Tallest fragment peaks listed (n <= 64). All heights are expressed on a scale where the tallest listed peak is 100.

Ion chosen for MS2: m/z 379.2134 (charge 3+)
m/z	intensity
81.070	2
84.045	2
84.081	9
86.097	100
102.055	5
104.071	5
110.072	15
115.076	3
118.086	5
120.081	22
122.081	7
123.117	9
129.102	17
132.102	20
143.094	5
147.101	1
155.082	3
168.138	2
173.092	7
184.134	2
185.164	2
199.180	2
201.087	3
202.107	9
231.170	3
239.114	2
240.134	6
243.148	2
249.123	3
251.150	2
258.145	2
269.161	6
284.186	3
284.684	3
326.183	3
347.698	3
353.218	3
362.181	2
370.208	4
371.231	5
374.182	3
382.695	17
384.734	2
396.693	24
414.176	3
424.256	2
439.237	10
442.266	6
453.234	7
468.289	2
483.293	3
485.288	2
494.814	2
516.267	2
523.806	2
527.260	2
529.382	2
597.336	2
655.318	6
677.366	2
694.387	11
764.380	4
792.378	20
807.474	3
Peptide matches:
1. FEHIQHIVI (prob. 99%)
Chemical formula: C54H82N14O13 | Calculated mass: 1134.6186 Da | Bonds covered: 6 of 8 | Observed mass: 1134.618 Da | Order not shown by the fragments: F1-H3
Labelled peaks:
- 84.05: imm(E-H2O)
- 86.10: imm(L/I)
- 102.06: imm(E)
- 110.07: imm(H)
- 120.08: imm(F)
- 132.10: y1
- 231.17: y2
- 249.12: a2
- 251.15: internal HI
- 353.22: y6-NH3²⁺
- 396.69: b6²⁺
- 414.18: b3
- 453.23: b7²⁺
- 516.27: internal HIQH
- 527.26: b4
- 655.32: b5
- 764.38: a6
- 792.38: b6
Further peaks fit a co-eluting peptide: AEKLPNLTHL, 3+, precursor 379.22. Ions: b2 201.09, y2 269.16, y3 370.21, b4 442.27, y4 483.29, y5 597.34, y6 694.39, y7 807.47

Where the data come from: The sample comes from Homo sapiens. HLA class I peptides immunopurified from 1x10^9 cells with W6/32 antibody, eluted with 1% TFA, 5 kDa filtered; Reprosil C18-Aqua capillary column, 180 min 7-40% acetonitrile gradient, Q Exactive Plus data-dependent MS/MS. Experimental condition: strain: HMy2.C1R transfected with HLA-B*40:02; material: B lymphoblastoid cells; extract: HLA class I-bound peptides (W6/32 immunoaffinity, acid elution). No enzymatic digestion preceded the measurement of these peptides. Fragmentation was carried out by HCD.